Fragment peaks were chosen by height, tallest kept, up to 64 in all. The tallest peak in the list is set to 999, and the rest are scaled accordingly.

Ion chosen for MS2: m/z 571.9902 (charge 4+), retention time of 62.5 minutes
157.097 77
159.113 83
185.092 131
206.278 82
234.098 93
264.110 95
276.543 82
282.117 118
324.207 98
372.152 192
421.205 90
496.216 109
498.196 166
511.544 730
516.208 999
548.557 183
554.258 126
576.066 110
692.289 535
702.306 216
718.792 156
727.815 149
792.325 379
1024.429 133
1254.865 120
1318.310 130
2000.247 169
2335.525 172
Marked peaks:
372.152: y3 +HSE
516.208: y5 +GS
702.306: y7 +SV
1024.429: b8
692.289: b11++ +TEE
727.815: b12++ +A
792.325: b13++ +E
498.196: y5-H2O
718.792: b12-H2O++
157.097: internal VG
Top hit: (+57.02)-TEHTHSHHTEEAESVGSHSE
Match confidence: 0.05
Lower-ranked matches: TEHTHSH(+57.02)HTEEAESVGSHSE [0.05]; TEHTHSHH(+57.02)TEEAESVGSHSE [0.05]; TEH(+57.02)THSHHTEEAESVGSHSE [0.05]; other [0.80]
The site of the modification is ambiguous.

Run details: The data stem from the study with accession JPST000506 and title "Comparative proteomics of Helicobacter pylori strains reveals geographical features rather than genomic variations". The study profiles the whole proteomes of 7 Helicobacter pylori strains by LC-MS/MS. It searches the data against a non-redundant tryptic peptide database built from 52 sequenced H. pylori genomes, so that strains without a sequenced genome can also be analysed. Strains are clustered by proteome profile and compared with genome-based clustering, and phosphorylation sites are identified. Proteolytic enzyme: trypsin.